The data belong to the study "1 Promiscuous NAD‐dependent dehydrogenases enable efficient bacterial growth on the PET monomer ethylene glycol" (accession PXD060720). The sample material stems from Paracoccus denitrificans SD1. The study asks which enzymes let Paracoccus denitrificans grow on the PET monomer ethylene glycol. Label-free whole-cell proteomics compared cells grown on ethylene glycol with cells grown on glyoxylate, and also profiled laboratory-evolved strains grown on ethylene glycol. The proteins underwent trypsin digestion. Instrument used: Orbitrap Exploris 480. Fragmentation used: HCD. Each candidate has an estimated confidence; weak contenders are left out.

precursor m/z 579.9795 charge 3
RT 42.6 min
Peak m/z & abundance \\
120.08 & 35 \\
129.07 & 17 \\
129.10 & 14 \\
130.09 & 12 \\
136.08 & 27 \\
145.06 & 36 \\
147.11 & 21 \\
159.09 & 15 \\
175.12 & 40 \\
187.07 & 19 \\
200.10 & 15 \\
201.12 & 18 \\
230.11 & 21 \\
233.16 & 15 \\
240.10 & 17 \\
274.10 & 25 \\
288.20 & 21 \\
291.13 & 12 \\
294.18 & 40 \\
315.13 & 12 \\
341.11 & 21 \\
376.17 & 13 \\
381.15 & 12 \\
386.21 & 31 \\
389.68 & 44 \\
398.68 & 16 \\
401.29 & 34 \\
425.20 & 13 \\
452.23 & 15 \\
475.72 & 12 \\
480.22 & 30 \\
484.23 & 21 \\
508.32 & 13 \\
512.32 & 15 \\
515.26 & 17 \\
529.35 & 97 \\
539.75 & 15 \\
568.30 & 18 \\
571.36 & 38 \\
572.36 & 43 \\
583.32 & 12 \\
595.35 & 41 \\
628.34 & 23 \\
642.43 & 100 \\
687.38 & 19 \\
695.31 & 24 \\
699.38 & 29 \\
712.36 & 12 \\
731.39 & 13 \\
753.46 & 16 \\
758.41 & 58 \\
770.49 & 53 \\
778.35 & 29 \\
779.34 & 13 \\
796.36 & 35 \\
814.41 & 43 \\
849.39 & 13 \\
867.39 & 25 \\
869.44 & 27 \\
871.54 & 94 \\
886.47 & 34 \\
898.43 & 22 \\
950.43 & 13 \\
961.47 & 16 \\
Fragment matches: y5 = 642.43, y4 = 529.35, y7 = 871.54, y6 = 770.49, b8-H2O^2+ = 389.68, y1 = 175.12, b8 = 796.36, y3 = 401.29, b5 = 480.22, b8-H2O = 778.35, b9 = 867.39, b7 = 695.31, internal-TQ = 230.11, y2 = 288.20, internal-AD = 187.07, internal-VT = 201.12, b2 = 129.07, b8^2+ = 398.68, y6-NH3 = 753.46, b11-H2O^2+ = 539.75, a5 = 452.23, y4-NH3 = 512.32, b9-H2O^2+ = 425.20, b10-H2O = 950.43, b9-H2O = 849.39, b4 = 381.15, b10-H2O^2+ = 475.72
Matches:
1. GADHVTNTATQIQIIR: 99%
Modifications: none
Elemental formula: C73H124N24O25
Precursor mass error: -0.2 ppm
Cleavages seen: 12 of 15
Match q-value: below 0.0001
Protein match: Glutamate--tRNA ligase 1 (gltX1, A1B0F1)
Neutral mass: 1736.917 Da